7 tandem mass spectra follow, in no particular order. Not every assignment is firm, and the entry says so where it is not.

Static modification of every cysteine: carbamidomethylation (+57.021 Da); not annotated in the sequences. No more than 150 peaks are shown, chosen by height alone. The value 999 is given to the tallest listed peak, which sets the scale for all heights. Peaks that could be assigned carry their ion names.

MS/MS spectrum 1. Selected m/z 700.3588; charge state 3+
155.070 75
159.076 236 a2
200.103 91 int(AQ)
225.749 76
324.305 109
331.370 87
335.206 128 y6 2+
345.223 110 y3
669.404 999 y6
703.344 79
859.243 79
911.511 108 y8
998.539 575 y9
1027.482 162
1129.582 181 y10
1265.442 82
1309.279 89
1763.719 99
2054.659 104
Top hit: DAGSDLVAQIMSNQPNLGLR
ID confidence: 90%
Modified residues: none
Matched intensity: 70%
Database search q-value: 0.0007
Precursor neutral mass: 2098.055 Da

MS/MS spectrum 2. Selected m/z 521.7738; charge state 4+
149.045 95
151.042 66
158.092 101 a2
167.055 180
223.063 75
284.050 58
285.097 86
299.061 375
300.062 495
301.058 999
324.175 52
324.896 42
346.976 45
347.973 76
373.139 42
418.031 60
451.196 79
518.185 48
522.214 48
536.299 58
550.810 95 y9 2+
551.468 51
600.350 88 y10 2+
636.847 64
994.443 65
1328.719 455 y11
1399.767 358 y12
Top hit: NAQEELAEVVEGLRRENK
ID confidence: 60%
Precursor neutral mass: 2083.066 Da

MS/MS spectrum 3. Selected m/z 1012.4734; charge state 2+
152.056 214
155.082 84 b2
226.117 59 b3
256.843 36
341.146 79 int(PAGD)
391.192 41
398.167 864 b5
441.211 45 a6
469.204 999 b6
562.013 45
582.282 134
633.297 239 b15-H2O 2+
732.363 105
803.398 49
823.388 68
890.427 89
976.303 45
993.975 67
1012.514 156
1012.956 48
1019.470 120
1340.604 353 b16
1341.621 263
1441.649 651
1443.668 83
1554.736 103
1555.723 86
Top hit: GPAGDAGSPGQPGHPGSPGNPGR
ID confidence: 60%
Precursor neutral mass: 2022.932 Da

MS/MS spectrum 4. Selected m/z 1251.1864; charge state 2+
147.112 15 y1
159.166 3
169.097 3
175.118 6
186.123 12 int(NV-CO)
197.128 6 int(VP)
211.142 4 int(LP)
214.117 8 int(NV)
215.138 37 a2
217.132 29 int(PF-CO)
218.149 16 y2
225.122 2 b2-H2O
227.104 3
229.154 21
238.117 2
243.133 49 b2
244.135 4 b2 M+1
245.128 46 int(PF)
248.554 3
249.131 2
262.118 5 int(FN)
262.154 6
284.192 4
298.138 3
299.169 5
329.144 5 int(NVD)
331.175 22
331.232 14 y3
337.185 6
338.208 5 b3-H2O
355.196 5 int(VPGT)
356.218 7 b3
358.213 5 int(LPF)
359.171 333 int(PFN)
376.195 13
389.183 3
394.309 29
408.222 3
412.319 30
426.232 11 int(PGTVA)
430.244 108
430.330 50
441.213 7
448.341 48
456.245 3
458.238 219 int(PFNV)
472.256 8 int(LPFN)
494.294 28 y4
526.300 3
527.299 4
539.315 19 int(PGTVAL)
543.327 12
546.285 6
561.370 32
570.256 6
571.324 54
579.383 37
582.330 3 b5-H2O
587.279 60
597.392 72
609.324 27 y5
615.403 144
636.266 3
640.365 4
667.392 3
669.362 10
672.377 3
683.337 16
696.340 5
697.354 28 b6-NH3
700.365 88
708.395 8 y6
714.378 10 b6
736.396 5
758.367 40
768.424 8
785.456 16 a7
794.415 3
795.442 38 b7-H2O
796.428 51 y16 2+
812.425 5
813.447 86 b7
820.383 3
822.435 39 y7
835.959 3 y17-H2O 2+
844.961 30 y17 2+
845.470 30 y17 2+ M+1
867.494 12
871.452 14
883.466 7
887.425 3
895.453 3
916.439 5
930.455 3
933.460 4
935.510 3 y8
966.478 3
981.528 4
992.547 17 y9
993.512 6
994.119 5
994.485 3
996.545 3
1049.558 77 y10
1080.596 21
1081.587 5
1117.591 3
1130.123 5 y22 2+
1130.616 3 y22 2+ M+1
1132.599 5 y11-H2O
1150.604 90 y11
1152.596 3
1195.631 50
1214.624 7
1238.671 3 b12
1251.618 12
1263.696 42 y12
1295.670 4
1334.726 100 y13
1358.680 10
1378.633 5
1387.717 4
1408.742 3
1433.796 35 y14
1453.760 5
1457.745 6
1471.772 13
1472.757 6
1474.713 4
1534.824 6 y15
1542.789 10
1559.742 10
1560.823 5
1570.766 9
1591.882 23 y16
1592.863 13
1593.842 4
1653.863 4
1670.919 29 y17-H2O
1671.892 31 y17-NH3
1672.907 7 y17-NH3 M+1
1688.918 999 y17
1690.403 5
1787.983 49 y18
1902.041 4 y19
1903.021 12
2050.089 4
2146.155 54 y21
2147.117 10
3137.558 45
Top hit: EILPFNVPGTVALTGGINVDYLAK
ID confidence: 99%
Modified residues: none
Matched intensity: 67%
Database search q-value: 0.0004
Precursor neutral mass: 2500.358 Da

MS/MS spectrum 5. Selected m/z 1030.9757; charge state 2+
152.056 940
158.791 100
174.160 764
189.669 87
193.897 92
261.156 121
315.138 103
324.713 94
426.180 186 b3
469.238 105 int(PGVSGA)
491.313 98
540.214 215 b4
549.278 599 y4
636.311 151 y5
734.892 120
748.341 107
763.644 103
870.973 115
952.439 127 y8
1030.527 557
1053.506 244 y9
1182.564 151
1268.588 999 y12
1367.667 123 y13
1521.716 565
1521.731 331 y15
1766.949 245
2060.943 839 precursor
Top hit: [Gln->pyro-Glu]-QWQNPGVSGATSTQSPYNR
ID confidence: 90%
Modified residues: cyclisation to pyroglutamate on the N-terminus
Matched intensity: 47%
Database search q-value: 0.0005
Precursor neutral mass: 2059.937 Da

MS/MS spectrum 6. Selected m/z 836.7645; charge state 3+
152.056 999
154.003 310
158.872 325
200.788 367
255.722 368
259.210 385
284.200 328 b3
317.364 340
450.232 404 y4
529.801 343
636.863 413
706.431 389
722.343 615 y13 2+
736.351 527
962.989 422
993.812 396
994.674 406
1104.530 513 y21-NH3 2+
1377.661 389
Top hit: LVASVAVPNDVVFVATCQTSTSSR
ID confidence: 60%
Precursor neutral mass: 2507.272 Da

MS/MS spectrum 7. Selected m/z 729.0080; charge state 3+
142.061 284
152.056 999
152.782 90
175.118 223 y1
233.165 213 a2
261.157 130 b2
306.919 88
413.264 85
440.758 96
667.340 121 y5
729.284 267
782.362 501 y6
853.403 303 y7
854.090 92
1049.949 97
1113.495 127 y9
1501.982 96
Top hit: LFPSEEQIQEMADTYVER
ID confidence: 90%
Modified residues: none
Matched intensity: 42%
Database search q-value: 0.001
Precursor neutral mass: 2184.002 Da

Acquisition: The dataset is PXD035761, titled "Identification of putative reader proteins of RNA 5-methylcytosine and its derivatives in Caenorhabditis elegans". Organism(s): Caenorhabditis elegans. Protease: trypsin. The spectra were recorded on Q Exactive. Where isotope peaks gave a fragment's charge, it was converted to its singly charged m/z.